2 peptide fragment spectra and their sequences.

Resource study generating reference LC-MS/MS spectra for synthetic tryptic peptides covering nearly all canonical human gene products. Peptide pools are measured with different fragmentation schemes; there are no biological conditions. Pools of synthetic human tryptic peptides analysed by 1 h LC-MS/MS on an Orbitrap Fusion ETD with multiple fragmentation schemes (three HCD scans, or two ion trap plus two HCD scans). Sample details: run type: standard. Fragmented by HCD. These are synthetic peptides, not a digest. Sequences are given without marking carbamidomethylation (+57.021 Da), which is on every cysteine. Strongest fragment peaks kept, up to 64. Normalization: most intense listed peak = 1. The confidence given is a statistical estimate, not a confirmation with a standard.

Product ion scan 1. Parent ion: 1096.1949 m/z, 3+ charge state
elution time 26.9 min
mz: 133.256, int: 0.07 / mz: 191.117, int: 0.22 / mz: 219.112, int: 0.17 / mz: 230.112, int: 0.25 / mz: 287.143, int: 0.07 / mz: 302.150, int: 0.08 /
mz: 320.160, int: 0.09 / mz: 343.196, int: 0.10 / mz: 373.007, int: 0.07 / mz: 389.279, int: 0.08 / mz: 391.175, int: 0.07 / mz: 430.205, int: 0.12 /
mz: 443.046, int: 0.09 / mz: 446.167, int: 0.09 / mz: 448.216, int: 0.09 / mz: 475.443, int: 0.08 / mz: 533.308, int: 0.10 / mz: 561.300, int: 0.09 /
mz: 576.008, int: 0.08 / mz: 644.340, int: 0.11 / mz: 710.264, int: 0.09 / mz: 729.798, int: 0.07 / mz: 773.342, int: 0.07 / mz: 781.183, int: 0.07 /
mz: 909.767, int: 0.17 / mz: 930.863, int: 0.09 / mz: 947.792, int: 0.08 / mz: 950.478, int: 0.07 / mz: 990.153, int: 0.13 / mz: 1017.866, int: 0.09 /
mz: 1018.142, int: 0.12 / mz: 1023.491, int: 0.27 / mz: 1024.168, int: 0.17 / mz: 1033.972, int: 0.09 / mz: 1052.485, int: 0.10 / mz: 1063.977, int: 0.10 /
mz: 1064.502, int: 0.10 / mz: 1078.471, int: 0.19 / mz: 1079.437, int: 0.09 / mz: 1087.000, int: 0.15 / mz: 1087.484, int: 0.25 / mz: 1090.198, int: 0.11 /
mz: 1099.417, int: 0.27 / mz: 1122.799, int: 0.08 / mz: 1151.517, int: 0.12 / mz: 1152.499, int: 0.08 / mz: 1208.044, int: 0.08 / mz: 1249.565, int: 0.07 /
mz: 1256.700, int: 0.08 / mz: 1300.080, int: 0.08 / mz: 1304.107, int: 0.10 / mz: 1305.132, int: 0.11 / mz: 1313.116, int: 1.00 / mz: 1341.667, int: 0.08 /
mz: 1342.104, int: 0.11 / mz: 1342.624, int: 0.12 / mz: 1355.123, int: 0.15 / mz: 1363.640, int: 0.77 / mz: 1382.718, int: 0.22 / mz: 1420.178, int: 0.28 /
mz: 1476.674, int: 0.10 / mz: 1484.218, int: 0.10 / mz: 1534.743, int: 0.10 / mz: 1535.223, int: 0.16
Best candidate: AFTQITPLIQHQRTHTGEKPYECGECGK
Chance of being right: 0.90
What each peak is: 191.117 (a2), 219.112 (b2), 230.112 (int TQ), 302.150 (b3-H2O), 320.160 (b3), 343.196 (int TQI), 430.205 (b4-H2O), 448.216 (b4), 533.308 (a5), 561.300 (b5), 644.340 (b6-H2O), 710.264 (y6), 1023.491 (y26+++), 1078.471 (y18-H2O++), 1087.484 (y18++), 1090.198 (parent-H2O+++), 1099.417 (y9), 1151.517 (y19++), 1208.044 (y20++), 1304.107 (y22-H2O++), 1313.116 (y22++), 1355.123 (y23-NH3++), 1363.640 (y23++), 1420.178 (y24++), 1484.218 (y25++), 1534.743 (y26++)

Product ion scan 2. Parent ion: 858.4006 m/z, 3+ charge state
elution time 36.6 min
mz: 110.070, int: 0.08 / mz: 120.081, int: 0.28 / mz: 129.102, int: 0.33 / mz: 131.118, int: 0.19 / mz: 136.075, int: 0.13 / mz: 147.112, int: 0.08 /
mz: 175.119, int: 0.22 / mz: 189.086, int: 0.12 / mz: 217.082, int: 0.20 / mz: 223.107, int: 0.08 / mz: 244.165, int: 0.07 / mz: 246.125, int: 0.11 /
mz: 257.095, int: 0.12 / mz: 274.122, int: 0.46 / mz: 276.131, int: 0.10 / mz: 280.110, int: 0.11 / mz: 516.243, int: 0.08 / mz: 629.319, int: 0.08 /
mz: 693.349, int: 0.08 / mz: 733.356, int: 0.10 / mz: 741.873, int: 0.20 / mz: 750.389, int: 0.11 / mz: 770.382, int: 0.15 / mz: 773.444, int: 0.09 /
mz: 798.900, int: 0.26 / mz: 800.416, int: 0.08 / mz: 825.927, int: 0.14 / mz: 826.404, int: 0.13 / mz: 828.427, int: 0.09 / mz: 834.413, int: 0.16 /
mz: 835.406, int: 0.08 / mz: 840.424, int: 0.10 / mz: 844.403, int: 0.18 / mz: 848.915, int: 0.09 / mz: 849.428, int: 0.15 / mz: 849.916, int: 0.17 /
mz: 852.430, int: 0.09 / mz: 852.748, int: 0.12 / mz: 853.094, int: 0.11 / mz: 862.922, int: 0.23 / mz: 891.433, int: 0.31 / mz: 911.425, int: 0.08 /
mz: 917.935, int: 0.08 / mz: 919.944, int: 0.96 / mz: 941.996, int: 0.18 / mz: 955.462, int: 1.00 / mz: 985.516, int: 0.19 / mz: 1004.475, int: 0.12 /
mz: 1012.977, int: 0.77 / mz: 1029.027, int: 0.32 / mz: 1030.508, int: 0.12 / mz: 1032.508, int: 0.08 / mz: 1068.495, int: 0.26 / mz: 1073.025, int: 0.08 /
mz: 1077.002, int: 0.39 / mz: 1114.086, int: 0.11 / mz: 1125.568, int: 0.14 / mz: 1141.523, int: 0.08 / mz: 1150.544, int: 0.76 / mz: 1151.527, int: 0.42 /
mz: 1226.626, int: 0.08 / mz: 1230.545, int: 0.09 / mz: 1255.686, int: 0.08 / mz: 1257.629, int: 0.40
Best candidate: LCFQDAGGGAGGPPGGAGGAGGTWWRR
Chance of being right: 0.99
What each peak is: 120.081 (immonium F), 175.119 (y1), 246.125 (a2), 274.122 (b2), 693.349 (y14++), 733.356 (y15-NH3++), 741.873 (y15++), 770.382 (y16++), 798.900 (y17++), 834.413 (y18++), 862.922 (y19++), 891.433 (y20++), 911.425 (y21-NH3++), 919.944 (y21++), 955.462 (y22++), 1012.977 (y23++), 1068.495 (y24-NH3++), 1077.002 (y24++), 1141.523 (y25-H2O++), 1150.544 (y25++), 1230.545 (y26++)